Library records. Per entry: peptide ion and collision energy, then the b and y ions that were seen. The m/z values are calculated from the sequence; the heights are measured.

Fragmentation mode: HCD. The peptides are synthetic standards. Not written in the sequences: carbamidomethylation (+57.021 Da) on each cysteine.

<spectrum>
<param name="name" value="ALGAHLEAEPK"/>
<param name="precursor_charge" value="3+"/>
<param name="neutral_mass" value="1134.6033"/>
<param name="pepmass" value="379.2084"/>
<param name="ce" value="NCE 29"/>
<MZ>147.113 185.128 244.166 373.208 412.219 444.245 447.738 476.248 532.790 573.288 686.372 692.373 823.431</MZ>
<rel>0.11 0.11 1.00 0.02 0.47 0.08 0.06 0.54 0.14 0.16 0.24 0.03 0.04</rel>
<label>"y1" "b2" "y2" "y3" "y7++" "y4" "y8++" "y9++" "y10++" "y5" "y6" "b7" "y7"</label>
</spectrum>

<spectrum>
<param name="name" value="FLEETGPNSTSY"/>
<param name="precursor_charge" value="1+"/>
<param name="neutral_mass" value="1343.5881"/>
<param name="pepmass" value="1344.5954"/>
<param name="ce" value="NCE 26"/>
<MZ>261.160 390.202 519.245 571.236 620.293 668.289 677.314 725.310 774.367 826.358 888.410 955.400 975.442 1076.490 1084.443 1163.521 1197.527</MZ>
<rel>0.03 0.03 0.05 0.01 0.09 0.99 0.13 1.00 0.04 0.54 0.17 0.17 0.23 0.18 0.12 0.14 0.01</rel>
<label>"b2" "b3" "b4" "y5" "b5" "y6" "b6" "y7" "b7" "y8" "b8" "y9" "b9" "b10" "y10" "b11" "y11"</label>
</spectrum>

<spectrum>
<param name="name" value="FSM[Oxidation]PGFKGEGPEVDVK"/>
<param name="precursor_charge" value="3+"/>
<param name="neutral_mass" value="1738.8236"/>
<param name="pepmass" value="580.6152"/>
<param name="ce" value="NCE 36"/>
<MZ>147.113 235.108 246.181 343.690 361.208 382.143 460.277 499.226 529.280 589.319 602.814 631.325 679.851 686.372 743.393 796.885 872.436 929.457 1057.552 1204.621 1261.642 1358.695</MZ>
<rel>0.55 0.16 1.00 0.02 0.24 0.08 0.14 0.02 0.11 0.08 0.02 0.08 0.53 0.09 0.24 0.03 0.09 0.51 0.15 0.04 0.03 0.03</rel>
<label>"y1" "b2" "y2" "y6++" "y3" "b3" "y4" "b9++" "y10++" "y5" "y11++" "y12++" "y13++" "y6" "y7" "y15++" "y8" "y9" "y10" "y11" "y12" "y13"</label>
</spectrum>

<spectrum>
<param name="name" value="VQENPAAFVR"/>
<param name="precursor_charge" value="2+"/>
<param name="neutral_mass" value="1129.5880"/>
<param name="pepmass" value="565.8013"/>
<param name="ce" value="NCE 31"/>
<MZ>175.119 228.134 274.187 330.695 357.177 421.256 471.220 492.293 516.267 563.330 660.383 774.426 903.468 1031.527</MZ>
<rel>0.08 0.49 0.04 0.10 0.11 0.09 0.03 0.10 0.02 0.07 0.76 0.40 1.00 0.03</rel>
<label>"y1" "b2" "y2" "y6++" "b3" "y3" "b4" "y4" "y9++" "y5" "y6" "y7" "y8" "y9"</label>
</spectrum>

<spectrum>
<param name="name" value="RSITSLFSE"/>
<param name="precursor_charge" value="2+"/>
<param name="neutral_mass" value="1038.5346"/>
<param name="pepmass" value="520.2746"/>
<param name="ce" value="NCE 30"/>
<MZ>148.060 235.092 329.698 357.224 382.161 403.232 446.748 458.272 545.304 658.388 805.457 892.489</MZ>
<rel>0.47 1.00 0.02 0.02 0.10 0.01 0.06 0.04 0.21 0.94 0.94 0.22</rel>
<label>"y1" "y2" "b6++" "b3" "y3" "b7++" "b8++" "b4" "b5" "b6" "b7" "b8"</label>
</spectrum>